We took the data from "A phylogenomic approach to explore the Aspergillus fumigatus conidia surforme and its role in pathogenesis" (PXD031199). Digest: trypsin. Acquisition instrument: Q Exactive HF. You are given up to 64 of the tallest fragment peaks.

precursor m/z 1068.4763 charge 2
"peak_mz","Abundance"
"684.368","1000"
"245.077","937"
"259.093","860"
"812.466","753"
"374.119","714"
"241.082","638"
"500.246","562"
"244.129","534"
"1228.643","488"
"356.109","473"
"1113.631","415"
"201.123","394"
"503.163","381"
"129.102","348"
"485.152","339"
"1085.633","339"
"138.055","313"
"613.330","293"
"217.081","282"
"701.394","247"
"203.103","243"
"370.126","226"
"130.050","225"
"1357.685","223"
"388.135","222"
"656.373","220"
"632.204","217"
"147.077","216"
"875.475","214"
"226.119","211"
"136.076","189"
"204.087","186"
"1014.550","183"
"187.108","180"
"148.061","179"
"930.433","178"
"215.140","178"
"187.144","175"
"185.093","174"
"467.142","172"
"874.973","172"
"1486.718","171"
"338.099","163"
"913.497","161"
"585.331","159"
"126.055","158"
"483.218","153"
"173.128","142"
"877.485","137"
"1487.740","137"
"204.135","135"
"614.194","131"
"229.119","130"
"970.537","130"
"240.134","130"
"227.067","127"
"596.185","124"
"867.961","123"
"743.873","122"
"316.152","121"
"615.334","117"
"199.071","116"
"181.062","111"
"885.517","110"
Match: DLDRIAKTTVDEEEEDEE
Match probability: 0.99
PTMs: none
Molecular formula: C86H138N22O41
Monoisotopic mass: 2134.9390 Da
Error: -0.4 ppm
Backbone bonds with an ion: 13 of 17
Precursor neutral mass: 2134.938 Da
Stretches of unproven order: D1-L2, D3-R4, E14-D16
Peak annotations: b6 = 684.368 | int. DE = 245.077 | y2-18 = 259.093 | b7 = 812.466 | y3-18 = 374.119 | b4 = 500.246 | b11 = 1228.643 | b10 = 1113.631 | a2 = 201.123 | y4-18 = 503.163 | a10 = 1085.633 | b5 = 613.330 | int. DE-28 = 217.081 | int. TT = 203.103 | int. EEE-18 = 370.126 | y1-18 = 130.050 | b12 = 1357.685 | int. EEE = 388.135 | a6 = 656.373 | y5-18 = 632.204 | b9 = 1014.550 | y1 = 148.061 | b16^2 = 930.433 | int. TT-18 = 185.093 | b13 = 1486.718 | b8 = 913.497 | a5 = 585.331 | b4-17 = 483.218 | b2 = 229.119 | int. DE-18 = 227.067 | b13^2 = 743.873 | a3 = 316.152 | a8 = 885.517